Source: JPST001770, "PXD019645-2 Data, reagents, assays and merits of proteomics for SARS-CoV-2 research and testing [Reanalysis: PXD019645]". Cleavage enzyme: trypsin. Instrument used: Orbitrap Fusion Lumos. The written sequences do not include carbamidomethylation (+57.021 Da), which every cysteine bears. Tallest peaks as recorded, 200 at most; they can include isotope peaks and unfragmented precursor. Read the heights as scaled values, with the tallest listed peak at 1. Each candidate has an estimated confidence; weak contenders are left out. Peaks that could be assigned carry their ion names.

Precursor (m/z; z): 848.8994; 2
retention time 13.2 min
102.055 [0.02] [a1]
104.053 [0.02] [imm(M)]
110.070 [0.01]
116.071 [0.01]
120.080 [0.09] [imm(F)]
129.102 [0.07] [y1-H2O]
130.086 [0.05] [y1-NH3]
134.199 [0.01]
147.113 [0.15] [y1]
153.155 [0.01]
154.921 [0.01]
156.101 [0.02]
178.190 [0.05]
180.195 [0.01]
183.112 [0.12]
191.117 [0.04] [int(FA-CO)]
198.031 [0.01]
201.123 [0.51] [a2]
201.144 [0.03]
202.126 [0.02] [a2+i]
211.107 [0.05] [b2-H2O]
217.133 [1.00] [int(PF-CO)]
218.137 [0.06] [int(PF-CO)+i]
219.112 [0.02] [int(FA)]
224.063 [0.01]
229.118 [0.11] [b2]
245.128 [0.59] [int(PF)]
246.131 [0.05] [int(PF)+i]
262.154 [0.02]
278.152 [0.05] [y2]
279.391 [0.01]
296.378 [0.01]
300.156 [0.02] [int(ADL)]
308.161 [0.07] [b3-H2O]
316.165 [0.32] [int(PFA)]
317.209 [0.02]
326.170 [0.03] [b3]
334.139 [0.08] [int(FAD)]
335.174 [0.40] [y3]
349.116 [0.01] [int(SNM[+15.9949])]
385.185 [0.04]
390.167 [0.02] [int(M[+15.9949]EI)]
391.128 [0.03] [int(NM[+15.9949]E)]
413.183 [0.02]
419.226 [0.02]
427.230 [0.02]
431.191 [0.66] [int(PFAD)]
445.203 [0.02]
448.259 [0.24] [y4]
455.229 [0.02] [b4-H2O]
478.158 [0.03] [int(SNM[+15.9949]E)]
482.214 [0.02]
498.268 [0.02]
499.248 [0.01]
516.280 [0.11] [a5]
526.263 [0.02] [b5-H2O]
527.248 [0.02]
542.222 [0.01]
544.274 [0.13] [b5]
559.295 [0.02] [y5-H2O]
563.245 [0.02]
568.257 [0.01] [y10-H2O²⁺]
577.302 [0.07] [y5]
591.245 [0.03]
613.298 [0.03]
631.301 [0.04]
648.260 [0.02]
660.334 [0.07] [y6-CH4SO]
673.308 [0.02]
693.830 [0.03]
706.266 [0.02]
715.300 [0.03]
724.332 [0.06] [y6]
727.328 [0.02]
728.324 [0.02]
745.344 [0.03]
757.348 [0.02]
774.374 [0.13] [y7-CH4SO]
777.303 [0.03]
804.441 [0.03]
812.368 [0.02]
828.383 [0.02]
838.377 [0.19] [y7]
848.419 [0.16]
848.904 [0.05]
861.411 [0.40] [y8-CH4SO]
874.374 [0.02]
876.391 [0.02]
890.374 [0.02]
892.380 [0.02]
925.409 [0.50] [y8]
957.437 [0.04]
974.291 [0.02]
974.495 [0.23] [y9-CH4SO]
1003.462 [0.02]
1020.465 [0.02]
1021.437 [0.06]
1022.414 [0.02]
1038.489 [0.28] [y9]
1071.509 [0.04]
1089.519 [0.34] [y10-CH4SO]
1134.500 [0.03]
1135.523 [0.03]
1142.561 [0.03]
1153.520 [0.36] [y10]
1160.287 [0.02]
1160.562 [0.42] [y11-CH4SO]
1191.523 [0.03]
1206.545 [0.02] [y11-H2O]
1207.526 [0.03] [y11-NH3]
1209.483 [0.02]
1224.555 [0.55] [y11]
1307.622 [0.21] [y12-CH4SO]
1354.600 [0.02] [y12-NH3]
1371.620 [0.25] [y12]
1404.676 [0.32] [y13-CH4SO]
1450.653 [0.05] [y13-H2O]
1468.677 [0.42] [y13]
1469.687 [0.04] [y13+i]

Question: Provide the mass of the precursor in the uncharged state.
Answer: Neutral mass = 2 × (m/z − 1.00728) = 1695.784 Da.

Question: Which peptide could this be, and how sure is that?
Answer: EVPFADLSNM[+15.9949]EIGMK
Confidence: 99%